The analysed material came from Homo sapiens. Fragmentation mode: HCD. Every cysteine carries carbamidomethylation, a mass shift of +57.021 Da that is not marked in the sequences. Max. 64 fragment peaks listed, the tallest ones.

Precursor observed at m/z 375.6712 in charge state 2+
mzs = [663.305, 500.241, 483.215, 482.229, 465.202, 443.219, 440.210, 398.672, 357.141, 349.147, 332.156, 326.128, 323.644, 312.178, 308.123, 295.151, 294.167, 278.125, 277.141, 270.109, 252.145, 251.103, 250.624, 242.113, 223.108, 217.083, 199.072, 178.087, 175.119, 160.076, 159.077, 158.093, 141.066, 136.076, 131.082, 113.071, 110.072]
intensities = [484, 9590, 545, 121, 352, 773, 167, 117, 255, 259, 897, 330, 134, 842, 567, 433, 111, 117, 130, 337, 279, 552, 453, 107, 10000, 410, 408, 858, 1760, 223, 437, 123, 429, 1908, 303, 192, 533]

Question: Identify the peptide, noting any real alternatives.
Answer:
  SYGMHR, 0.98

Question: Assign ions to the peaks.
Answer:
- 110.072: imm H
- 136.076: imm Y
- 158.093: y1-NH3
- 175.119: y1
- 223.108: a2
- 242.113: y4-NH3++
- 250.624: y4++
- 251.103: b2
- 294.167: y2-H2O
- 295.151: y2-NH3
- 308.123: b3
- 312.178: y2
- 323.644: y5-NH3++
- 326.128: int(GMH)
- 332.156: y5++
- 443.219: y3
- 482.229: y4-H2O
- 483.215: y4-NH3
- 500.241: y4
- 663.305: y5

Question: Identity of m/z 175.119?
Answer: m/z 175.119, ion y1, the last residue (R), charge 1+.

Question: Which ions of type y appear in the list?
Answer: y1, y2, y3, y4 and y5.

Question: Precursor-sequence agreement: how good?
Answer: Using the theoretical m/z of 375.6712, one obtains an error of -0.1 ppm.